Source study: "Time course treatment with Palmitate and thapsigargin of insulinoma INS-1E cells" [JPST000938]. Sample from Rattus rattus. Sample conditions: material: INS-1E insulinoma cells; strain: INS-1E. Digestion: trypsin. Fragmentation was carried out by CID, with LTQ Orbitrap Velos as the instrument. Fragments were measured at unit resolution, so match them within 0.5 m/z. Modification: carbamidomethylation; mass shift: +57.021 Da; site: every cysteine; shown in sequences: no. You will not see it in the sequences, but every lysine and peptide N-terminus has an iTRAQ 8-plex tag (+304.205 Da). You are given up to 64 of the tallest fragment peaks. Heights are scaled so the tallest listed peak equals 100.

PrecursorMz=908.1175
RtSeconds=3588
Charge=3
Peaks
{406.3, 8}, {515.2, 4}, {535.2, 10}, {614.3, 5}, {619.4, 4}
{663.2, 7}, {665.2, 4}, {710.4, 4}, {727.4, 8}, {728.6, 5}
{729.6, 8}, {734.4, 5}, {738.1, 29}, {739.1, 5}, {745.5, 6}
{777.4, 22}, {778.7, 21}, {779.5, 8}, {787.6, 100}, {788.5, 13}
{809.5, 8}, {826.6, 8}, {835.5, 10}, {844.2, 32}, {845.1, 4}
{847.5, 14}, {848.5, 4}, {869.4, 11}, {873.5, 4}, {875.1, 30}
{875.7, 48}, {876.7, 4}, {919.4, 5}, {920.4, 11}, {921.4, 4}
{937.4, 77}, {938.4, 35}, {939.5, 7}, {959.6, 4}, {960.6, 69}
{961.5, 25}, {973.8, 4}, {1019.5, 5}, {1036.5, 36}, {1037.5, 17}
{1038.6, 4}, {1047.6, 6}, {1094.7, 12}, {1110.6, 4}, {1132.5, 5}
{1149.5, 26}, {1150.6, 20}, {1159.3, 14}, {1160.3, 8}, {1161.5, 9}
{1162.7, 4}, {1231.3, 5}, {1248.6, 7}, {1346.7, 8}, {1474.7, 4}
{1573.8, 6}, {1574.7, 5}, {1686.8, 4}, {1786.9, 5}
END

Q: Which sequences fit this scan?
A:
- GEQDLISNGQQVLVCNQEGSSR, confident

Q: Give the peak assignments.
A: y4 = 406.3 | y5 = 535.2 | y6 = 663.2 | y7 = 777.4 | y8 = 937.4 | y9 = 1036.5 | y10 = 1149.5 | y11 = 1248.6 | b3 = 619.4 | b4 = 734.4 | b5 = 847.5 | b6 = 960.6 | b7 = 1047.6 | b8 = 1161.5 | b10 = 1346.7 | b11 = 1474.7 | b11^2 = 738.1 | b12 = 1573.8 | b12^2 = 787.6 | b13 = 1686.8 | b13^2 = 844.2 | b15^2 = 973.8 | b17^2 = 1094.7 | b18^2 = 1159.3 | b20^2 = 1231.3 | y8-H2O = 919.4 | y8-NH3 = 920.4 | y9-NH3 = 1019.5 | y10-NH3 = 1132.5 | b12-H2O^2 = 778.7 | b5 13C = 848.5 | y8-NH3 13C = 921.4 | b6 13C = 961.5 | y9 13C = 1037.5 | y10 13C = 1150.6 | b8 13C = 1162.7 | b12 13C = 1574.7

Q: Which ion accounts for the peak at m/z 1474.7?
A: The peak at m/z 1474.7 comes from b11, that is, the first 11 residues (GEQDLISNGQQ), charge 1+.

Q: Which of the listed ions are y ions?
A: y4, y5, y6, y7, y8, y9, y10 and y11.

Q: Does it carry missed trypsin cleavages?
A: Missed sites: 0.

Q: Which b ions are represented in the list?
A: b3, b4, b5, b6, b7, b8, b10, b11, b12, b13, b15, b17, b18 and b20.